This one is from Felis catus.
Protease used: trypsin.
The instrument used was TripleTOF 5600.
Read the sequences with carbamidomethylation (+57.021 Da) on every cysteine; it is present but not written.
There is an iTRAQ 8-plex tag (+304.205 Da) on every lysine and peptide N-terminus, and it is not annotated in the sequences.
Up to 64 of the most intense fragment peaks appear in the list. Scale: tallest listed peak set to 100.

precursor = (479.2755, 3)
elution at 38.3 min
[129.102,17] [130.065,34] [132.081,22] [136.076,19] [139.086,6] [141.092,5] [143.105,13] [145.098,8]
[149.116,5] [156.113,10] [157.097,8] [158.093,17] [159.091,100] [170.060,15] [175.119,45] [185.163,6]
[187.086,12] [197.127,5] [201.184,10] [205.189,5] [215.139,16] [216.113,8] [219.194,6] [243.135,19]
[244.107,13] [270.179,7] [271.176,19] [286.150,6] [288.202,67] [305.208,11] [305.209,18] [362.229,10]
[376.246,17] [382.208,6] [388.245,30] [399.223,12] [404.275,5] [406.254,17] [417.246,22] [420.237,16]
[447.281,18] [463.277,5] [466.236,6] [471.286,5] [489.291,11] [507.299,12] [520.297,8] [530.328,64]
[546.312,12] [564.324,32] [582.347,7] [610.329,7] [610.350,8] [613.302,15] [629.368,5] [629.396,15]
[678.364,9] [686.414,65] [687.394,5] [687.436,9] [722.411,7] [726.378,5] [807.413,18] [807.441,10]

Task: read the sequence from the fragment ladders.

A neutral mass of 1434.805 Da follows from the precursor at m/z 479.2755 with charge 3+.

The y series goes from the C-terminus, and its starting value is water plus a proton (19.018):
y1 175.119: +156.101 = R
y2 288.202: +113.083 = L/I
y3 417.246: +129.044 = E
y4 530.328: +113.082 = L/I
y5 629.396: +99.068 = V
y6 686.414: +57.018 = G
The gap from the last y ion to the whole peptide (MH+) is 749.40, which corresponds to a stretch that the mass alone does not identify

We read the b series from the N-terminus, starting from a proton (1.007):
b1 406.254: +405.247 = T with the terminal +304.21
b2 507.299: +101.045 = T
b3 564.324: +57.025 = G
b5 807.441: +243.117 = a gap, perhaps G + W, or R + S

From b 564.324, y 686.414 and the neutral mass: 186.08 = W

The match is the peptide TTGWGVLEIR. Its calculated mass is 1434.814 Da. The ladders do not distinguish L from I.

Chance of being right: 99%
Annotated peaks: int(GV-28) 129.10, int(GV) 157.10, y1-17 158.09, immonium W 159.09, y1 175.12, int(LE-28) 215.14, int(GW-28) 216.11, int(LE) 243.14, int(GW) 244.11, int(GVL) 270.18, y2-17 271.18, y2 288.20, intact tag 305.21, int(GVLE) 399.22, b1 406.25, y3 417.25, b2-18 489.29, b2 507.30, y4 530.33, b3-18 546.31, b3 564.32, y5 629.40, y6 686.41, b5 807.44